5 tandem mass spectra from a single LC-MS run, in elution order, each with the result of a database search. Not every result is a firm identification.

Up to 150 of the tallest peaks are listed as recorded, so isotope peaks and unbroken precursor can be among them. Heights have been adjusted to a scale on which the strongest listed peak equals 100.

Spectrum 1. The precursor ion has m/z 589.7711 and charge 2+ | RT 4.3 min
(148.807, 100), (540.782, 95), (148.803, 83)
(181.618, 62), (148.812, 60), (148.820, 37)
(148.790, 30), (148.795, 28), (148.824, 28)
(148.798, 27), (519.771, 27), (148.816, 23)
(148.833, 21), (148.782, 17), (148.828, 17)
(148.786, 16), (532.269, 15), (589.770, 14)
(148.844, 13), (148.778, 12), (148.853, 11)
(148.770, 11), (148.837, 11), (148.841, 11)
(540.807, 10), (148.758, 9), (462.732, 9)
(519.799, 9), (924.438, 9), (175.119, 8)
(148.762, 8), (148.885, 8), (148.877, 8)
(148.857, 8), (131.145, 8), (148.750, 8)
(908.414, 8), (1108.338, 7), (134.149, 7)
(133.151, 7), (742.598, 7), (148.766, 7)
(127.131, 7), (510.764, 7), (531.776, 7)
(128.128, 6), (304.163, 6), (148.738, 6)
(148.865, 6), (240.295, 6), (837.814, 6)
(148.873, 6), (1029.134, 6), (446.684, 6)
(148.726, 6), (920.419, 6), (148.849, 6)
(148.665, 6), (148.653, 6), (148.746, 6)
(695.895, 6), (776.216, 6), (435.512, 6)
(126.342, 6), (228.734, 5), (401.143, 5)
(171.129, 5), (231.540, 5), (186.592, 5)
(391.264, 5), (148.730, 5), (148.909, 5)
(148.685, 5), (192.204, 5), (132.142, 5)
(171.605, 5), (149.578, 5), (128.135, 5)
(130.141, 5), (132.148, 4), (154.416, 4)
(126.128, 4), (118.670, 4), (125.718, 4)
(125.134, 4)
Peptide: not identified

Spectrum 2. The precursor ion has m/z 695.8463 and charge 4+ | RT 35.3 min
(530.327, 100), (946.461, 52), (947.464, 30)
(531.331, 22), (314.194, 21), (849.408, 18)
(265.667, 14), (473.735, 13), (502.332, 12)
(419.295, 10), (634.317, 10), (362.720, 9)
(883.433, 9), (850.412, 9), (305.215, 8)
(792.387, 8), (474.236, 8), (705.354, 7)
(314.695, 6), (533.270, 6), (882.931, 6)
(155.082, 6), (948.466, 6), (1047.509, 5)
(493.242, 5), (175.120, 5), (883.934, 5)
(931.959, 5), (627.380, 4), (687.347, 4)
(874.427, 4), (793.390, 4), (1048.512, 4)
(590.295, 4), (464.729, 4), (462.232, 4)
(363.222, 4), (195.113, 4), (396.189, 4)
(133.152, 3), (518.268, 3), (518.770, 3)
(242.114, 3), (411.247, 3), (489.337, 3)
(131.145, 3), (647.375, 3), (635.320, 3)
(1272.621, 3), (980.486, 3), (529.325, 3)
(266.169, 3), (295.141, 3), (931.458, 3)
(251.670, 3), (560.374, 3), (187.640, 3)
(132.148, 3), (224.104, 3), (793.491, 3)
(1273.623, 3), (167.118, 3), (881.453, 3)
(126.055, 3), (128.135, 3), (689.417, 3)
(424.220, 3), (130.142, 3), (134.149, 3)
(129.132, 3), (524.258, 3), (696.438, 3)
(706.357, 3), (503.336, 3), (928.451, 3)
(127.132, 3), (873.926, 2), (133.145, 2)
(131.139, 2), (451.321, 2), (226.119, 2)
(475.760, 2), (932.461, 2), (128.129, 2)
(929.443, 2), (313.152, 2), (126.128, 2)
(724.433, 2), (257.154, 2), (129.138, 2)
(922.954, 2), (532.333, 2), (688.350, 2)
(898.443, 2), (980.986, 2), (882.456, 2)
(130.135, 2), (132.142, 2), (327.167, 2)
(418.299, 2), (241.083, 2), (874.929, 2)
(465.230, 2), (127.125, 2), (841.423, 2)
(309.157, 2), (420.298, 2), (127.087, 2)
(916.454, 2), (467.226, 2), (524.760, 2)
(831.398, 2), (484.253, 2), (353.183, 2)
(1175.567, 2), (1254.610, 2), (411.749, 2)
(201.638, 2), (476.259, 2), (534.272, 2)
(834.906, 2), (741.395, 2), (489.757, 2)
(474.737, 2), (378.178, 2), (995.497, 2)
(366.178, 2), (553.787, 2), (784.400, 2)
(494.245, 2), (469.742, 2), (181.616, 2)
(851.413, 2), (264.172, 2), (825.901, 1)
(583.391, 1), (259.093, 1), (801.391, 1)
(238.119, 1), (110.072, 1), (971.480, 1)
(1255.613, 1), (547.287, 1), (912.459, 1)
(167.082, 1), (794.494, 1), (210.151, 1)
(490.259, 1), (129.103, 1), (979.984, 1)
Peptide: none found

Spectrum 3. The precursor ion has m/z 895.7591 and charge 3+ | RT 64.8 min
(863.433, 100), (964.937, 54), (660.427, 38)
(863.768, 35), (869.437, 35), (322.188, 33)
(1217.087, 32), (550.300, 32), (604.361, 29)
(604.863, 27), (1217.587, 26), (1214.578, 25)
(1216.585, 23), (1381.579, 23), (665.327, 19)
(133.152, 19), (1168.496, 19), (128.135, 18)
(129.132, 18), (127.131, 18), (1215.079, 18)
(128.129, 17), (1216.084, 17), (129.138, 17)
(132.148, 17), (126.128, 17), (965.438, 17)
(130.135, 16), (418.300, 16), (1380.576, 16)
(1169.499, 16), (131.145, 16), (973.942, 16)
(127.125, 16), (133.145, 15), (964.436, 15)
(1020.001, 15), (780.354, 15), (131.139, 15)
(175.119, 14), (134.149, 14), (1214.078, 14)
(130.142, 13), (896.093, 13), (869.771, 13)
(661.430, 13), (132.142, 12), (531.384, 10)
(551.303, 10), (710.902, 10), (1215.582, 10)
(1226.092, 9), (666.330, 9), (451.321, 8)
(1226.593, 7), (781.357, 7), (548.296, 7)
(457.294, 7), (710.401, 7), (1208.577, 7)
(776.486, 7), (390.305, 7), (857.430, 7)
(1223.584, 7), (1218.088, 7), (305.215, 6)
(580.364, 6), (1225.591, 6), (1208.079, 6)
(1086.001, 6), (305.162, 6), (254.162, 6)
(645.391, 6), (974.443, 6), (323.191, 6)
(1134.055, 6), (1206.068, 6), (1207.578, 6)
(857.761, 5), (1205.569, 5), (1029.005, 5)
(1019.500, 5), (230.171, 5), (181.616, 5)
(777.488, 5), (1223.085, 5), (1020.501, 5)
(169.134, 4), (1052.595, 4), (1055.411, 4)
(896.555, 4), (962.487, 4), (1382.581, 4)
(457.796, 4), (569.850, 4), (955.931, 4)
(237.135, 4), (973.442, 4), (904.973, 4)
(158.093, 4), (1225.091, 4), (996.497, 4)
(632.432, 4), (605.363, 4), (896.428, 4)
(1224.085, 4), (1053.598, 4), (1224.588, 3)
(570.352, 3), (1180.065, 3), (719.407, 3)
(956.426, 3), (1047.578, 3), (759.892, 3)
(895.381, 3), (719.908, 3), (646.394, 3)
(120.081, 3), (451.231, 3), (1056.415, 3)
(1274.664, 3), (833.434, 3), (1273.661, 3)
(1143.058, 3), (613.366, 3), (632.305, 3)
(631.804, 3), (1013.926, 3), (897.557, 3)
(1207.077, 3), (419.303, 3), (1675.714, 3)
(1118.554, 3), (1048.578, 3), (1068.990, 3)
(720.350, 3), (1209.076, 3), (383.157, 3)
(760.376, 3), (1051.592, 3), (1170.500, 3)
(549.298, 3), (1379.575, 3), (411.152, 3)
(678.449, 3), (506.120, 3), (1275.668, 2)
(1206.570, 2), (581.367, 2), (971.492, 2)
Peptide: none found

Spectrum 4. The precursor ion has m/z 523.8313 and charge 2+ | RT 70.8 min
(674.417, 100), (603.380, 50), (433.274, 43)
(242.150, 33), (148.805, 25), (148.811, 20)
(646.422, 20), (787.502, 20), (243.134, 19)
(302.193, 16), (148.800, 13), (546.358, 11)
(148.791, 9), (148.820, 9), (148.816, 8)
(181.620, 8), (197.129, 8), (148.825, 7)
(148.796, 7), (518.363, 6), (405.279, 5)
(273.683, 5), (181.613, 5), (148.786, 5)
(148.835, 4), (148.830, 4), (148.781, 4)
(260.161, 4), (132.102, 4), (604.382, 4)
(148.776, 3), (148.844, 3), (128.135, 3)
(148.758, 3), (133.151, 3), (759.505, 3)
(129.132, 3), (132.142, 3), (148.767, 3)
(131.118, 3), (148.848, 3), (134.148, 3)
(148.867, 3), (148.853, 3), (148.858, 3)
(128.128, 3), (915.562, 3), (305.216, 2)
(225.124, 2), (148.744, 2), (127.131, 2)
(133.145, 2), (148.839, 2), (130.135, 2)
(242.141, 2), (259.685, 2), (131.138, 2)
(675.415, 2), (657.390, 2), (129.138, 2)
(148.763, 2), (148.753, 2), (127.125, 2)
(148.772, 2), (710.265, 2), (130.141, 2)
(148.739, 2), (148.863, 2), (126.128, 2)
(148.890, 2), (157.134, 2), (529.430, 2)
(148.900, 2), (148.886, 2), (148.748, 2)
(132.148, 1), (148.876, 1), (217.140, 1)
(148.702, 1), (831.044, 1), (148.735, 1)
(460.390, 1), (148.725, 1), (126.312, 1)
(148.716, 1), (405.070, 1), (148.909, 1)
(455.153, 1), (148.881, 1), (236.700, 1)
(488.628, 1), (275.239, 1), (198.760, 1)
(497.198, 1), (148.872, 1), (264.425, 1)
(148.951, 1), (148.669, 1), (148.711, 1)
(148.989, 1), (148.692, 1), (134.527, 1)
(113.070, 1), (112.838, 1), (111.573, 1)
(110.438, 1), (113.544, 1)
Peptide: (tmtpro)-QIGALQL
Assignment confidence: 80%
What each peak is: tag reporter 126.13, tag reporter 127.13, tag reporter 127.13, tag reporter 128.13, tag reporter 128.14, tag reporter 129.13, tag reporter 129.14, tag reporter 130.14, tag reporter 130.14, tag reporter 131.14, tag reporter 132.14, tag reporter 132.15, tag reporter 133.15, tag reporter 133.15, tag reporter 134.15, y2-H2O+ 242.15, y2-NH3+ 243.13, y2+ 260.16, cleaved tag 305.22, a1+ 405.28, b1+ 433.27, a2+ 518.36, b2+ 546.36, b3+ 603.38, b3+ isotope 604.38, a4+ 646.42, b4-NH3+ 657.39, b4+ 674.42, b4+ isotope 675.42, a5+ 759.51, b5+ 787.50, b6+ 915.56

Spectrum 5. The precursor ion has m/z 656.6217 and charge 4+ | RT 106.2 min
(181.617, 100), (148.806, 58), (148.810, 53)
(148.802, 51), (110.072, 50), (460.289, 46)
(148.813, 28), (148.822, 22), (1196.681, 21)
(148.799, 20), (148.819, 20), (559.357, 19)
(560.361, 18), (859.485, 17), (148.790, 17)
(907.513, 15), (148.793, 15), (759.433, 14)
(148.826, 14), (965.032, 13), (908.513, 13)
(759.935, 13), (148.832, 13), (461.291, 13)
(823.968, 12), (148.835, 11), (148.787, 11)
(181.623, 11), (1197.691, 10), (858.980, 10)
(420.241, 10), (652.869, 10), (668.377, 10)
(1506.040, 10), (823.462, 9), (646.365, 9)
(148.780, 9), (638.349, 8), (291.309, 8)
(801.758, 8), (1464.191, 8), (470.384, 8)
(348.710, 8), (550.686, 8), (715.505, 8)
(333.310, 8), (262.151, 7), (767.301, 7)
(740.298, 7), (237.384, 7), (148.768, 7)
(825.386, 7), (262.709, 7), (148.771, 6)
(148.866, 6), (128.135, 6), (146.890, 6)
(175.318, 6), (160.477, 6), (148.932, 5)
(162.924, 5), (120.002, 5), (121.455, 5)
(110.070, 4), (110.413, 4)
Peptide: no peptide assigned

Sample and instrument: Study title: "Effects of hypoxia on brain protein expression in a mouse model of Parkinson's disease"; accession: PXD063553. Sampled organism(s): Mus musculus. Sample conditions: strain: C57BL/6J; material: substantia nigra; extract: phosphopeptide enrichment (Fe-NTA); method: TMTpro multiplex, Orbitrap LC-MS/MS; mixed conditions: alpha-synuclein monomer or preformed fibril injection, normoxia (21% oxygen) or hypoxia (11% oxygen). The peptides result from digestion with trypsin. The technique used to fragment the peptides was HCD.